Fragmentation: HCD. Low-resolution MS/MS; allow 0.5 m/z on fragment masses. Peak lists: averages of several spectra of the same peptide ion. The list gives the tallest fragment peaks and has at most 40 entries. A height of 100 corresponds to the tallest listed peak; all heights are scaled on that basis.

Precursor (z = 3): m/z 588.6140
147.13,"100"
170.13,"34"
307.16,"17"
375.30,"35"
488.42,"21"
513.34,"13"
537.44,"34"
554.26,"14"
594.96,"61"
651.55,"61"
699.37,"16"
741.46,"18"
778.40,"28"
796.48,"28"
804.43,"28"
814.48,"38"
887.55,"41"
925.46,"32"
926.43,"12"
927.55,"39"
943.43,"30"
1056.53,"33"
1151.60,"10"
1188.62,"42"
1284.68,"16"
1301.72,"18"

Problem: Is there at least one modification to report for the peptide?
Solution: Negative.

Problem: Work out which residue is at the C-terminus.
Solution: Lysine, K.

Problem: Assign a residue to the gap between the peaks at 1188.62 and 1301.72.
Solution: For a gap of 113.10, the match is leucine or isoleucine (L/I), with residue mass 113.08.

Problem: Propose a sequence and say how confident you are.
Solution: FWELDADHDFLIDK
ID confidence: confident, 99%

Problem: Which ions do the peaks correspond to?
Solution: 147.13 is y1, 375.30 is y3, 488.42 is y4, 537.44 is y9++, 594.96 is y10++, 651.55 is y11++, 887.55 is y7, 1056.53 is y9-NH3, 1188.62 is y10, 1284.68 is y11-NH3, 1301.72 is y11

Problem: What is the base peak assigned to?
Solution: The m/z 147.13 peak is y1, meaning the last residue (K), charge 1+.

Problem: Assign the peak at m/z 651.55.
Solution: What appears at m/z 651.55 is y11++, namely the last 11 residues (LDADHDFLIDK), charge 2+.

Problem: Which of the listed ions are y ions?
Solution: y1, y3, y4, y7, y9, y10 and y11.